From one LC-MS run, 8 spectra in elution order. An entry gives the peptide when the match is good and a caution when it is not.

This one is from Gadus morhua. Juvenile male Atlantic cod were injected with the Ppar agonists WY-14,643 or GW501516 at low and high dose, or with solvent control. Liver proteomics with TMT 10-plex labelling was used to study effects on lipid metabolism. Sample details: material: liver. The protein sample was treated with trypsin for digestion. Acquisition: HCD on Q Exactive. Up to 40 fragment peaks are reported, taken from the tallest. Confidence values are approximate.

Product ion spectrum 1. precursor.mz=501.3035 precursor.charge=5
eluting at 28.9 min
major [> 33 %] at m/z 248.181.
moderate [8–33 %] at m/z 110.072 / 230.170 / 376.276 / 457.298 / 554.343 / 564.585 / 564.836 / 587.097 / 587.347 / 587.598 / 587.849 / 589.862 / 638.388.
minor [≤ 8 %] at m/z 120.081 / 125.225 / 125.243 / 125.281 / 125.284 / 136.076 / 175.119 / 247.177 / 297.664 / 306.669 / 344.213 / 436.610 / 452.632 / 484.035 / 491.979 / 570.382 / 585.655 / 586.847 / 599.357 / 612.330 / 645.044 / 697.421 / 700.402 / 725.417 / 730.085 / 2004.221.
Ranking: unidentified

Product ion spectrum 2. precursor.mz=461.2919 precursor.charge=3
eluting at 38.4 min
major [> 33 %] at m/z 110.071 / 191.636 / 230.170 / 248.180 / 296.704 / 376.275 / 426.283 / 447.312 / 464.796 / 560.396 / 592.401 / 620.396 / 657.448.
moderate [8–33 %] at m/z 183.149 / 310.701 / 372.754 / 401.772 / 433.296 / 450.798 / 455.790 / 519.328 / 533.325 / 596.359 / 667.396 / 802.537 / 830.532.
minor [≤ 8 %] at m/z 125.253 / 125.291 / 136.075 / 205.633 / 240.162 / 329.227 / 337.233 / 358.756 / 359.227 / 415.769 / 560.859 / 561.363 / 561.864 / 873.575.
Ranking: no peptide assigned

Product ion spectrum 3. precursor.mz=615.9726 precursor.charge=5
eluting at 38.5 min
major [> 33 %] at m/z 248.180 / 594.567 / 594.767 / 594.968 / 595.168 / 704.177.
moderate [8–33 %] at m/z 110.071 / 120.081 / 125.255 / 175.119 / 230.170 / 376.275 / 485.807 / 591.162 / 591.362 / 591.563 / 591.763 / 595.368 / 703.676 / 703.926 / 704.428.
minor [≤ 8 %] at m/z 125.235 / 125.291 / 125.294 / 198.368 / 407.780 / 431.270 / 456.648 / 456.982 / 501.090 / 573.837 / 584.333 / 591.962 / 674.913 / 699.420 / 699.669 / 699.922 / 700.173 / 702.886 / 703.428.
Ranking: unidentified

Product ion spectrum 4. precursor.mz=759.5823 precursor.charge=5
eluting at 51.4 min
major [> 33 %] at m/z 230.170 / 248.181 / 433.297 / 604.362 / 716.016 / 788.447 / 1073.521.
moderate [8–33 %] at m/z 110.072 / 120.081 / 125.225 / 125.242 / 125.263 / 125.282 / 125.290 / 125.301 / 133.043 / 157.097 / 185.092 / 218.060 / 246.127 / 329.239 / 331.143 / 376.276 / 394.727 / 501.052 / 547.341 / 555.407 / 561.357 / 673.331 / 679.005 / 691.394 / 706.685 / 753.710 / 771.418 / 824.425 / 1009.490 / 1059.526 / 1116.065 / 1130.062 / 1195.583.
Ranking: unassigned

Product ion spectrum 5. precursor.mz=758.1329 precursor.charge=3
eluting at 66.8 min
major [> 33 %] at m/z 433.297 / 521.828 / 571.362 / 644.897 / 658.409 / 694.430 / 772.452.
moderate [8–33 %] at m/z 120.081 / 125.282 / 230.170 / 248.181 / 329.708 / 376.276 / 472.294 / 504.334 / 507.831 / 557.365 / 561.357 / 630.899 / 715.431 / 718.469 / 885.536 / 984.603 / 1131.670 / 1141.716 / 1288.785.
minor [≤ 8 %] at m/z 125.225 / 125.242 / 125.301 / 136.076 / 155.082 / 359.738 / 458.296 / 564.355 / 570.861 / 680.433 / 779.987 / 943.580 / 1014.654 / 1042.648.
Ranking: not identified

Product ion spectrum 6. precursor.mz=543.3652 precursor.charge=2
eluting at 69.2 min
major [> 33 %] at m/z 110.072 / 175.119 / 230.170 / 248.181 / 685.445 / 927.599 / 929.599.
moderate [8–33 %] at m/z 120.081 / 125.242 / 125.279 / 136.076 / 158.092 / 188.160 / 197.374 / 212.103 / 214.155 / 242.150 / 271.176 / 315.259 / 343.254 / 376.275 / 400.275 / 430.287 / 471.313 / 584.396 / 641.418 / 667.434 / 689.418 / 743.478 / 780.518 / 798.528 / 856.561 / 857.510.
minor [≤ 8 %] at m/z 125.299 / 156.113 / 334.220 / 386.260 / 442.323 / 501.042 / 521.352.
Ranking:
1. [TMT6plex]-AAVLTLIR (90%)
PTMs: a TMT 6/10/11-plex tag on the N-terminus; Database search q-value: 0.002
Peak labels: {"158.092": "y(1)-NH3", "175.119": "y(1)", "230.170": "whole tag", "271.176": "y(2)-NH3", "471.313": "b(3)", "584.396": "b(4)", "667.434": "b(5)-H2O", "685.445": "b(5)", "780.518": "b(6)-H2O", "798.528": "b(6)"}

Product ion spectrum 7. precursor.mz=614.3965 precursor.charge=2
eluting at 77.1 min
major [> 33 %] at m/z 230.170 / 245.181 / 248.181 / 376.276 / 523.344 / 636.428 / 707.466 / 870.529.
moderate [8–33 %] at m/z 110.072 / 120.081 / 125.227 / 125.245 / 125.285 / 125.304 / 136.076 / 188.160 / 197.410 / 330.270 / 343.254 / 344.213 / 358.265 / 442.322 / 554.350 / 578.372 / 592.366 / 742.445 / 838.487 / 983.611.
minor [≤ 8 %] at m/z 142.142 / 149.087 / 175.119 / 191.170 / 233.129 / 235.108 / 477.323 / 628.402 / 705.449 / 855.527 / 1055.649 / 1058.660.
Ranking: not identified

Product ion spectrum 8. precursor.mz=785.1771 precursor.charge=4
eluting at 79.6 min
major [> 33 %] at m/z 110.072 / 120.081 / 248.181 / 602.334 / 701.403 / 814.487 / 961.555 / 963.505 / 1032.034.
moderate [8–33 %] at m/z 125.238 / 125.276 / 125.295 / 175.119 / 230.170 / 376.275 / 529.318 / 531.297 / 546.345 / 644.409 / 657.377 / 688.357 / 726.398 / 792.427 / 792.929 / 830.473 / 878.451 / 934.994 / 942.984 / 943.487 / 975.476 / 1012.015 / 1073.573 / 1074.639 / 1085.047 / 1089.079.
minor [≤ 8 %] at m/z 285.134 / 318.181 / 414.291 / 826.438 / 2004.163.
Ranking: no peptide assigned